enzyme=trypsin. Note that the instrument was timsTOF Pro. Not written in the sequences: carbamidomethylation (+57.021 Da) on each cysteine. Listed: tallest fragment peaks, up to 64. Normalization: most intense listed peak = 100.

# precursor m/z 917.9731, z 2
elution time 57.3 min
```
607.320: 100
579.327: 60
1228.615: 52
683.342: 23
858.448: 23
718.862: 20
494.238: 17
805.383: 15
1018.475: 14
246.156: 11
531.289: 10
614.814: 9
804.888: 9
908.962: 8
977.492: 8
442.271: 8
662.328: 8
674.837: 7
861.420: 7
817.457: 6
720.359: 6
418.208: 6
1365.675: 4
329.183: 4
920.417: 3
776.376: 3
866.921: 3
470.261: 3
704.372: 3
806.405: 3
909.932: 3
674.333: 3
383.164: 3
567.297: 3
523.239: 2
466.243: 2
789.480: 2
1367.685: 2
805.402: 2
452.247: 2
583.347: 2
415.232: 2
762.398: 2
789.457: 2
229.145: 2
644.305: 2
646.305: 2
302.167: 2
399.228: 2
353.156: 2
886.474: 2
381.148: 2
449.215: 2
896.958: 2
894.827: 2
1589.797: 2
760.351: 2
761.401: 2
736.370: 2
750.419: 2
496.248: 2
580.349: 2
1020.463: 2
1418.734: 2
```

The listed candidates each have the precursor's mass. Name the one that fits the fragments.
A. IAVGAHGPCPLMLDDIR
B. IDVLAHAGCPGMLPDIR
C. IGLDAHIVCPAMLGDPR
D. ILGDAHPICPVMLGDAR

Which one? D, ILGDAHPICPVMLGDAR. Matched b and y ions: 2 for A, 2 for B, 10 for C and 22 for D.

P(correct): 99%
Marked peaks: y2 at 246.16, y4 at 418.21, y5 at 531.29, y6 at 662.33, y7 at 761.40, y8 at 858.45, y9 at 1018.48, y11 at 1228.62, y11++ at 614.81, y12 at 1365.68, y12++ at 683.34, y13++ at 718.86, y14++ at 776.38, y15++ at 804.89, y16++ at 861.42, b4 at 399.23, b5 at 470.26, b6 at 607.32, b7 at 704.37, b8 at 817.46, b9 at 977.49, b15 at 1589.80, y12-H2O++ at 674.33, y12-NH3++ at 674.84, b5-H2O at 452.25, a6 at 579.33, a8 at 789.46, precursor-H2O++ at 908.96, internal PICPV at 567.30, y15++ iso1 at 805.38